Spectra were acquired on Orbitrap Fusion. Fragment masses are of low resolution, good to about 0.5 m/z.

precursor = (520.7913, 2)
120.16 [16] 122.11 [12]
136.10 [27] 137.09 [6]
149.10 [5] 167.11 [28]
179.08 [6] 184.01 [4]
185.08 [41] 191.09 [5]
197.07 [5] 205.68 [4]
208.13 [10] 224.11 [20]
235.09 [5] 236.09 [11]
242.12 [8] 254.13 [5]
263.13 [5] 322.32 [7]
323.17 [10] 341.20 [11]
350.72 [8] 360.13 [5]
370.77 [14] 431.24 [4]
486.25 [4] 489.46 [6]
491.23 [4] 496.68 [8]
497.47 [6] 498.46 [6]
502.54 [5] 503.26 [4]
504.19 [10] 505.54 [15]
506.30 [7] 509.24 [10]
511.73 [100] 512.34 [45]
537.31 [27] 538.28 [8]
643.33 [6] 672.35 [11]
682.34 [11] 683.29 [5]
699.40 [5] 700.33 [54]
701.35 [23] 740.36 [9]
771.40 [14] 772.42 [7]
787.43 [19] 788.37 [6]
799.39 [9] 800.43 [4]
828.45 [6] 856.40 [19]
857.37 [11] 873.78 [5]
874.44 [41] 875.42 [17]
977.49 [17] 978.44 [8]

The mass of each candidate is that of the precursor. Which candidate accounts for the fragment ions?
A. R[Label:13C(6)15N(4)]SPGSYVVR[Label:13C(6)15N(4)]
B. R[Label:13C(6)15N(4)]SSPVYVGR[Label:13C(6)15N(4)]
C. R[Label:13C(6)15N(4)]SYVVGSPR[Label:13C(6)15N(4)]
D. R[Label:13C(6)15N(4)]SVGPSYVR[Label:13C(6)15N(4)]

B, sequence R[Label:13C(6)15N(4)]SSPVYVGR[Label:13C(6)15N(4)]. Matched b and y ions stand at 6 for A, 12 for B, 7 for C and 6 for D.

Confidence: high, 99%
Peaks accounted for: imm(Y) at 136.10 | y1-H2O at 167.11 | y1 at 185.08 | y2-H2O at 224.11 | b2-H2O at 236.09 | y2 at 242.12 | b2 at 254.13 | b3-H2O or y3-H2O at 323.17 | y3 or b3 at 341.20 | y6(2+) or b6(2+) at 350.72 | y4-H2O at 486.25 | y4 at 504.19 | a5 at 509.24 | p-H2O(2+) at 511.73 | b5 at 537.31 | b5 isotope at 538.28 | a6 at 672.35 | b6-H2O at 682.34 | y6 at 700.33 | y6 isotope at 701.35 | a7 at 771.40 | y7 at 787.43 | y7 isotope at 788.37 | b7 at 799.39 | b7 isotope at 800.43 | a8 at 828.45 | b8 at 856.40 | y8 at 874.44 | y8 isotope at 875.42